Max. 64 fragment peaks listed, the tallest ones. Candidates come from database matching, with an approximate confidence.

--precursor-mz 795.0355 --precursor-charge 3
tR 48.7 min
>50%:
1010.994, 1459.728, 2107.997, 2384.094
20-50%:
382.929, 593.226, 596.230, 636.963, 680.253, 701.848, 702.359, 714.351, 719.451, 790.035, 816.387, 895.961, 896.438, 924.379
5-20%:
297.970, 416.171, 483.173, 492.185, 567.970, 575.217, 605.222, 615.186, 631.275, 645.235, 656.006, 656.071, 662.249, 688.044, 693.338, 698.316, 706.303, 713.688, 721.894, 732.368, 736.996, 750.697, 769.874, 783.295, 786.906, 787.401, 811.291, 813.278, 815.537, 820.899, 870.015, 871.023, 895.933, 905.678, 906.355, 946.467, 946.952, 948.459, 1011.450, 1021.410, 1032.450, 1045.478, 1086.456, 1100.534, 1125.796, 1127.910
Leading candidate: GSMSETSMLGPVEEERYEVPR [highly likely, 90%]
PTMs: none
Molecular formula: C99H159N27O37S2
Mass error: +0.6 ppm
Matched intensity: 40%
Protein match: ethanolamine-phosphate cytidylyltransferase (ECT, Q84JV7)
Residues: 368-388
Organism: Chlamydomonas reinhardtii
Observed mass: 2382.085 Da
Order not shown by the fragments: G1-M3, P11-R21
Peak identities: y11 2+ at 701.85, y12 at 1459.73, y13 2+ at 786.91, y15 2+ at 895.93, y16 2+ at 946.47, y17 2+ at 1010.99, y18 at 2108.00, b5 at 492.19, b6 at 593.23, b7 at 680.25, b8 at 811.29, b9 at 924.38, y11-NH3 2+ at 693.34, y18-H2O 2+ at 1045.48, b6-H2O at 575.22, b7-H2O at 662.25, b9-H2O at 906.36, y13 2+ M+1 at 787.40, y15 2+ M+1 at 896.44

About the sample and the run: Sample species: Chlamydomonas reinhardtii. Purified mitochondria lysed in DDM/Triton buffer; FLAG or Protein G (anti-TYKY) immunoprecipitation; eluates reduced, alkylated, trypsin digested; nanoElute 2 on Aurora C18 column, 70 min gradient, TIMS-TOF Pro 2, DDA. Conditions of this sample: material: purified mitochondria; extract: immunoprecipitation eluate. Proteolysis: trypsin. Instrument of acquisition: Q Exactive.